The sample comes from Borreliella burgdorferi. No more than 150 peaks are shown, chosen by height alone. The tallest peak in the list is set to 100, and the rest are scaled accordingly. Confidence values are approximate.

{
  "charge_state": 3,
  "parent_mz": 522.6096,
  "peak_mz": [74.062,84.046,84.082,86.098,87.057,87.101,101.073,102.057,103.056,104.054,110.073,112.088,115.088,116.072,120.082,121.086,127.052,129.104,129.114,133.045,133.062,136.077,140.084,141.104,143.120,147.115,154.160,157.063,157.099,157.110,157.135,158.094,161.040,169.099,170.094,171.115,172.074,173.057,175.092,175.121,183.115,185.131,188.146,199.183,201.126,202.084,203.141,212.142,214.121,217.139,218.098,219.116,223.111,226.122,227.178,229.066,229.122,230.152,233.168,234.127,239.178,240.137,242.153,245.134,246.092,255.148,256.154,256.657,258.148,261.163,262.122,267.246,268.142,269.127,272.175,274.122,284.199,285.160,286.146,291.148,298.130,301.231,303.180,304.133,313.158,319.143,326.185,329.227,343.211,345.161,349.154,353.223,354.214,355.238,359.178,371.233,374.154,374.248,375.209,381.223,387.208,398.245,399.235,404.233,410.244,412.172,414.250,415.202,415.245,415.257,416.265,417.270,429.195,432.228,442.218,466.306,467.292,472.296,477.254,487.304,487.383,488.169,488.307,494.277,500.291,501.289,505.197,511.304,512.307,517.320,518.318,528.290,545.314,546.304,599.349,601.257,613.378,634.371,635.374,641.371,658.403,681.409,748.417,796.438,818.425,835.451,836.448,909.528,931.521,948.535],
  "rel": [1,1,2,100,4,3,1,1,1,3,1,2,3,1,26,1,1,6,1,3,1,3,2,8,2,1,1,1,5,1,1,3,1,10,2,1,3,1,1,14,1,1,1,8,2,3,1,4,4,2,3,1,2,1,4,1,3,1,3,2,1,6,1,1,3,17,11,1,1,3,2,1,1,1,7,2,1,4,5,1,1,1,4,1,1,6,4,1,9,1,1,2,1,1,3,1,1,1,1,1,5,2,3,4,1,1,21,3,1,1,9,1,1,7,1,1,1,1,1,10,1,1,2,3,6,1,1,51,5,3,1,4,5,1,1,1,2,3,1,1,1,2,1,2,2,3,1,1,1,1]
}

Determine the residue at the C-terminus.
Arginine (R)

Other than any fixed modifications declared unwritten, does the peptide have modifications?
Yes, the peptide bears carbamidomethylation on C1.

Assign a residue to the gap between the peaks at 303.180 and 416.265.
The residue mass of leucine or isoleucine (L/I) is 113.084, which matches the gap of 113.085.

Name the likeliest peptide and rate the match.
C[Carbamidomethyl]VNMLISNFALQR (99%)

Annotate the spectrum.
84.046 -> immonium Q-NH3 | 86.098 -> immonium L/I | 87.057 -> immonium N | 87.101 -> immonium L/I isotope | 101.073 -> immonium Q | 104.054 -> immonium M | 112.088 -> immonium R-NH3 | 120.082 -> immonium F | 121.086 -> immonium F isotope | 129.114 -> immonium R | 133.045 -> a(1) | 157.110 -> y(1)-H2O | 158.094 -> y(1)-NH3 | 175.121 -> y(1) | 303.180 -> y(2) | 345.161 -> int. VNM | 349.154 -> int. SNF | 359.178 -> int. NML | 374.154 -> b(3) | 399.235 -> y(3)-NH3 | 416.265 -> y(3) | 417.270 -> y(3) isotope | 487.304 -> y(4) | 488.169 -> b(4)-NH3 | 488.307 -> y(4) isotope | 505.197 -> b(4) | 601.257 -> b(5)-NH3 | 634.371 -> y(5) | 635.374 -> y(5) isotope | 748.417 -> y(6) | 818.425 -> y(7)-NH3 | 835.451 -> y(7) | 836.448 -> y(7) isotope | 948.535 -> y(8)

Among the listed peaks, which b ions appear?
b3 and b4.

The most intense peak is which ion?
The peak at m/z 86.098 belongs to immonium L/I, i.e. the immonium ion of leucine or isoleucine.

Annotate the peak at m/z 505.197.
It is b(4) at m/z 505.197: the first 4 residues (CVNM), charge 1+.

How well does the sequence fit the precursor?
That is an error of +13.8 ppm, since the calculated m/z is 522.6024.